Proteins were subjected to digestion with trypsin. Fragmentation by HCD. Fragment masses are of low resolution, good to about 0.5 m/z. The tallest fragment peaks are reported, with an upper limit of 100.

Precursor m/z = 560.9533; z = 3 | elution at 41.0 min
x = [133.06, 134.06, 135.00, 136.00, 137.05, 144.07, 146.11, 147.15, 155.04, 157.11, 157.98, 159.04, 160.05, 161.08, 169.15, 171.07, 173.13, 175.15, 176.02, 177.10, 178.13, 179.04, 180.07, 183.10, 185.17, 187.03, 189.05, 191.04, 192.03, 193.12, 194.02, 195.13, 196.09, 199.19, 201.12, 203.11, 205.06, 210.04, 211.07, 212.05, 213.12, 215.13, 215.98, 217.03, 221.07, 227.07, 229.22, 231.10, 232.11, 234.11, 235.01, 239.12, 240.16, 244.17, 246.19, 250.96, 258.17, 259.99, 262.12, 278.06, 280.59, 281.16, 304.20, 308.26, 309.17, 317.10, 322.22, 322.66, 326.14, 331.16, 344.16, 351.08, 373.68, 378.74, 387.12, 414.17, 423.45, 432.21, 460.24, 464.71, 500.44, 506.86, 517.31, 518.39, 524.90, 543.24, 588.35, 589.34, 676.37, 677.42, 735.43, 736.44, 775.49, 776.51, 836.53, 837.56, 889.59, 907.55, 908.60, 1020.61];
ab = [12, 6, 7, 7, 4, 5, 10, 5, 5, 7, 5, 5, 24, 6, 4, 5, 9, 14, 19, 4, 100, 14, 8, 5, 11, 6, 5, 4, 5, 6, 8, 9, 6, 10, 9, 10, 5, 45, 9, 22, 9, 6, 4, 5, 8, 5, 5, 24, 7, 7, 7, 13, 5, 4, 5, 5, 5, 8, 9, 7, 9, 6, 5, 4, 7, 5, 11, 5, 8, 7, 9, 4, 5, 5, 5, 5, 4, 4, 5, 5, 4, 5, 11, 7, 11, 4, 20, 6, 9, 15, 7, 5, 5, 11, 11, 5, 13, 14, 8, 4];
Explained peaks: 157.11 y1-H2O; 175.15 y1; 212.05 b4++; 221.07 b2-H2O; 239.12 b2; 280.59 b5++; 304.20 y2; 326.14 b3; 344.16 y3-NH3; 460.24 y4; 517.31 y5; 588.35 y6; 589.34 y6 isotope; 735.43 y7; 836.53 y8; 837.56 y8 isotope; 907.55 y9; 908.60 y9 isotope; 1020.61 y10
Top hit: THSPHTLATFAGVGER
Chance of being right: 99%
Elemental formula: C73H113N23O23; Calculated mass: 1679.8380 Da; Mass error: +0.1 ppm; Intensity explained: 21%